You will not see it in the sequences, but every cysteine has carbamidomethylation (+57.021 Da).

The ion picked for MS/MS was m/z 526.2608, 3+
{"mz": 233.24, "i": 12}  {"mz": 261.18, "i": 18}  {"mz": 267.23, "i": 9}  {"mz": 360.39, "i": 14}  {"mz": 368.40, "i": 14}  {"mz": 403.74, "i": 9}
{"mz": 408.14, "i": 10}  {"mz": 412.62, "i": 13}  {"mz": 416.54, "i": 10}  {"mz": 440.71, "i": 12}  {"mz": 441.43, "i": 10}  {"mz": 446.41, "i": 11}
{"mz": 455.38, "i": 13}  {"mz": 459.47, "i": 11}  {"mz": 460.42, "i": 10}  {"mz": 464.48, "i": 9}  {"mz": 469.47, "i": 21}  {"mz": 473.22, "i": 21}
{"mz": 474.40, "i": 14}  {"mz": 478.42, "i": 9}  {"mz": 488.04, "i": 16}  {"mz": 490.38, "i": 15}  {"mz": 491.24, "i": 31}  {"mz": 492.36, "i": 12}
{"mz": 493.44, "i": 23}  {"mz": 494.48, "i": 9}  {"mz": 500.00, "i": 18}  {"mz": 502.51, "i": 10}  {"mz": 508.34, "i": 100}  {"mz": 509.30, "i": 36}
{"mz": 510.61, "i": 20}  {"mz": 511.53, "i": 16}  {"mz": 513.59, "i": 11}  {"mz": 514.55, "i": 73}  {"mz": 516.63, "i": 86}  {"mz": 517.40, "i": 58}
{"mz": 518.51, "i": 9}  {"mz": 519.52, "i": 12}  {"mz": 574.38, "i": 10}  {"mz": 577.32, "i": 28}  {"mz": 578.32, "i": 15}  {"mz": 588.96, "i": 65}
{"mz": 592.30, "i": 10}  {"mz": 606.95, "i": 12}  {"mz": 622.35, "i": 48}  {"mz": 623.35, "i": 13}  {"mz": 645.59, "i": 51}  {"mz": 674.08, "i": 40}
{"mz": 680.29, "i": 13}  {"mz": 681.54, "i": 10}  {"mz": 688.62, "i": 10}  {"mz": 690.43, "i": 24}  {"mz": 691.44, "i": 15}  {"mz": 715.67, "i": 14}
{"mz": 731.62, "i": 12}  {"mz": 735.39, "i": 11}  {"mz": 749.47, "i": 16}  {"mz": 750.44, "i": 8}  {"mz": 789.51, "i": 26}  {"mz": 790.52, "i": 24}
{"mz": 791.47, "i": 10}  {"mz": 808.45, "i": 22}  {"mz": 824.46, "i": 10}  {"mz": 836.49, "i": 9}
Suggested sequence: DN[Deamidated]GIRPSTIEQMSK, probability 95%
Modifications: deamidation on N2 | Chemical formula: C64H109N19O25S | Monoisotopic mass: 1575.7563 Da | Mass error: +2.7 ppm | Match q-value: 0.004 | Observed mass: 1575.761 Da | Residues the ladder does not order: R5-S7, M12-K14
Assignments:
ion	m/z
b9²⁺	478.42
y4	493.44
y4 isotope	494.48
y10²⁺	588.96
b11²⁺	606.95
y5	622.35
y5 isotope	623.35
y11²⁺	645.59
y12²⁺	674.08
y13²⁺	731.62
y6	735.39
y7	836.49

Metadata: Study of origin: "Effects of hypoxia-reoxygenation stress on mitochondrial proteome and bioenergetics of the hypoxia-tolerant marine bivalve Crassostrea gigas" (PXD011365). The analysed material came from Magallana gigas. The sample: material: gill mitochondria; extract: phosphoprotein-enriched mitochondrial proteins. The protease here was trypsin. Fragment tolerance: 0.5 m/z.